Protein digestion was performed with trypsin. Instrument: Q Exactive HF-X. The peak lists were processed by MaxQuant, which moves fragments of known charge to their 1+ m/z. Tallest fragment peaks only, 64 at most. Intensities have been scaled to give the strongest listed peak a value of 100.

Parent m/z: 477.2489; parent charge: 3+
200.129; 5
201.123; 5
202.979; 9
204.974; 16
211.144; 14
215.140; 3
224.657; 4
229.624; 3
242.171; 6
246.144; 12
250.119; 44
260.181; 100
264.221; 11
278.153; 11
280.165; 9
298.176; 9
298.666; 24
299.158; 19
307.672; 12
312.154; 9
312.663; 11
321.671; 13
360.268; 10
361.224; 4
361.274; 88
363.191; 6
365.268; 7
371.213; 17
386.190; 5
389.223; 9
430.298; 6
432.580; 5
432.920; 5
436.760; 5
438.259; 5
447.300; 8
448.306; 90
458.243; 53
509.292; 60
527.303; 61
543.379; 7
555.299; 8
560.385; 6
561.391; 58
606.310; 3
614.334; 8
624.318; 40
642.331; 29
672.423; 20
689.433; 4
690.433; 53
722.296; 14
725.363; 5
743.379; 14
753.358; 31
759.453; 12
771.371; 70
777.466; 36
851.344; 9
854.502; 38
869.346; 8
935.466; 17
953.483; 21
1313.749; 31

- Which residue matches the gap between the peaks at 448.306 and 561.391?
  Measured gap 113.085 versus residue mass 113.084: a match to leucine or isoleucine (L/I).

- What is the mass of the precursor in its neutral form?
  With 1.00728 as the proton mass, (m/z − 1.00728) × 3 = 1428.725 Da.

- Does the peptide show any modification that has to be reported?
  Yes. Mods: a heavy SILAC label on R1, phosphorylation on S4 and a SILAC label on K12.

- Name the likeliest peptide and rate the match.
  R[Label:13C(6)]PES[Phospho]PSEISPIK[Label:2H(4)]
Certainty: 0.99

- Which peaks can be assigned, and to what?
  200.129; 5 [unknown]
201.123; 5 [int. IS]
202.979; 9 [unknown]
204.974; 16 [unknown]
211.144; 14 [int. PI]
215.140; 3 [unknown]
224.657; 4 [y4++]
229.624; 3 [b4-H3PO4++]
242.171; 6 [b2-H2O]
246.144; 12 [unknown]
250.119; 44 [unknown]
260.181; 100 [b2]
264.221; 11 [y2]
278.153; 11 [b5-H3PO4++]
280.165; 9 [int. ISP-H2O]
298.176; 9 [int. ISP]
298.666; 24 [unknown]
299.158; 19 [unknown]
307.672; 12 [unknown]
312.154; 9 [unknown]
312.663; 11 [unknown]
321.671; 13 [b6-H3PO4++]
360.268; 10 [unknown]
361.224; 4 [a3]
361.274; 88 [y3]
363.191; 6 [unknown]
365.268; 7 [unknown]
371.213; 17 [b3-H2O]
386.190; 5 [b7-H3PO4++]
389.223; 9 [b3]
430.298; 6 [y4-H2O]
432.580; 5 [unknown]
432.920; 5 [unknown]
436.760; 5 [unknown]
438.259; 5 [unknown]
447.300; 8 [unknown]
448.306; 90 [y4]
458.243; 53 [b4-H3PO4]
509.292; 60 [unknown]
527.303; 61 [unknown]
543.379; 7 [y5-H2O]
555.299; 8 [b5-H3PO4]
560.385; 6 [unknown]
561.391; 58 [y5]
606.310; 3 [unknown]
614.334; 8 [unknown]
624.318; 40 [unknown]
642.331; 29 [b6-H3PO4]
672.423; 20 [y6-H2O]
689.433; 4 [unknown]
690.433; 53 [y6]
722.296; 14 [b6-H2O]
725.363; 5 [unknown]
743.379; 14 [unknown]
753.358; 31 [unknown]
759.453; 12 [y7-H2O]
771.371; 70 [b7-H3PO4]
777.466; 36 [y7]
851.344; 9 [b7-H2O]
854.502; 38 [unknown]
869.346; 8 [b7]
935.466; 17 [unknown]
953.483; 21 [unknown]
1313.749; 31 [unknown]

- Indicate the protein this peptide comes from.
  Wings apart-like protein homolog (WAPL, Q7Z5K2), residues 218 to 229.

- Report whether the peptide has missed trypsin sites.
  None were missed.

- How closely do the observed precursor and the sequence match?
  Calculation gives m/z 477.2492, hence an error of -0.7 ppm.